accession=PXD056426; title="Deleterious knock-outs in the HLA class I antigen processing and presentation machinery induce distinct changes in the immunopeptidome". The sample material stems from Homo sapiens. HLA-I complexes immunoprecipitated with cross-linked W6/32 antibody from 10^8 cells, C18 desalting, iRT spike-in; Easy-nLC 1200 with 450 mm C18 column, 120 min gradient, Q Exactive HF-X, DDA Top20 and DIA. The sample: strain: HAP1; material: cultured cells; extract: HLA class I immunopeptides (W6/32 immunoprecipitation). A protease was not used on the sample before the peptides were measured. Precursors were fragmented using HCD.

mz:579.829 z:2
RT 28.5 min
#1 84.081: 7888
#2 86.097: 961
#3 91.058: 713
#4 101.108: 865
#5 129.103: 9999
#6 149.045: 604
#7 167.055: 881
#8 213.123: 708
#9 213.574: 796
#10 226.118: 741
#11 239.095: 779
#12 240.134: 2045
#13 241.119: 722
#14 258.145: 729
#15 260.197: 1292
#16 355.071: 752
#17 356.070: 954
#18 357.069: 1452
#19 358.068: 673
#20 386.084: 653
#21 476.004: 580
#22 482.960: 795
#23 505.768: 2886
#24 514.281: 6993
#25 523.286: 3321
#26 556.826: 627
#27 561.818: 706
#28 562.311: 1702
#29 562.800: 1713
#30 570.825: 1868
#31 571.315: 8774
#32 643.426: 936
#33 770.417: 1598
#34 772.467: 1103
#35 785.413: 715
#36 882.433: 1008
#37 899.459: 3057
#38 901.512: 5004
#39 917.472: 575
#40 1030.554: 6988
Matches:
1. KEEERLNKL | secure
Modifications: none
Molecular formula: C49H87N15O17
Theoretical neutral mass: 1157.6404 Da
Bonds covered: 7 of 8
Protein: Very-long-chain (3R)-3-hydroxyacyl-CoA dehydratase 3 (HACD3, Q9P035)
Protein positions: 123-131
Species: Homo sapiens
Neutral mass: 1157.643 Da
Matched peaks: 84.081 [Imm-K-NH3]; 86.097 [Imm-L/I]; 101.108 [a1]; 240.134 [b2-H2O]; 241.119 [b2-NH3]; 258.145 [b2]; 260.197 [y2]; 505.768 [b8-NH3²⁺]; 514.281 [b8²⁺]; 570.825 [parent-H2O²⁺]; 571.315 [parent-NH3²⁺]; 643.426 [y5]; 772.467 [y6]; 785.413 [b6]; 882.433 [b7-NH3]; 899.459 [b7]; 901.512 [y7]; 1030.554 [y8]